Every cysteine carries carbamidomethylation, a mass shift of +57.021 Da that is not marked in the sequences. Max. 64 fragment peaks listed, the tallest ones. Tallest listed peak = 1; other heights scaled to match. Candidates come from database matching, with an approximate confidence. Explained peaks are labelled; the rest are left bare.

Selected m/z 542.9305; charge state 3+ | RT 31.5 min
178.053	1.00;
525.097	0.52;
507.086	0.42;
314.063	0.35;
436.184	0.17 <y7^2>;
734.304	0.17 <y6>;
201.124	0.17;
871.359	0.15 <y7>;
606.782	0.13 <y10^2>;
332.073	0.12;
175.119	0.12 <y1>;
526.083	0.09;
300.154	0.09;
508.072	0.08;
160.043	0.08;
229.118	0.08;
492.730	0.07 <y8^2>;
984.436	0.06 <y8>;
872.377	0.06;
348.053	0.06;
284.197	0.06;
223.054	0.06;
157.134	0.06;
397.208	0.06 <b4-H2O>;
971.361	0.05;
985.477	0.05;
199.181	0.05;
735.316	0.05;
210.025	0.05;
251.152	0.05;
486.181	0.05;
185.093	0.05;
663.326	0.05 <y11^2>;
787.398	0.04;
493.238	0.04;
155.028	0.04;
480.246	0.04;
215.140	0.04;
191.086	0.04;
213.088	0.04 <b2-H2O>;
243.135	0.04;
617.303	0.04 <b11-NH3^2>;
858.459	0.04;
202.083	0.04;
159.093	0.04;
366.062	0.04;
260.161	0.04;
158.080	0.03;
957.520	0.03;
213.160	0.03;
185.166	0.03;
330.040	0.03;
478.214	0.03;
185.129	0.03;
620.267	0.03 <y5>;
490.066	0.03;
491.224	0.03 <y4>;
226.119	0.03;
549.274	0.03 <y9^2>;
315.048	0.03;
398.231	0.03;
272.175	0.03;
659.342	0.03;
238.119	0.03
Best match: ETALDILHNENSDR, 99%
Elemental formula: C66H107N21O27; Monoisotopic mass: 1625.7645 Da; Precursor error: +3.2 ppm; Matched intensity: 20%; Bonds covered: 9 of 13; From protein: Merlin (NF2, P35240); Position in protein: 555-568; Organism: Homo sapiens; Order not fixed by the main ion series: E1-A3, N11-D13

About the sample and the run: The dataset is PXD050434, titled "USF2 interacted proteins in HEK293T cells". The analysed material came from Homo sapiens. Conditions of this sample: strain: HEK293T; material: cells; genotype: overexpression of GFP-USF2; treatment: GFP-Trap pull-down (bait GFP-USF2); extract: GFP-Trap eluate. The peptides come from proteins digested with trypsin. The measurements used Orbitrap Exploris 240 as the mass spectrometer and HCD for fragmentation.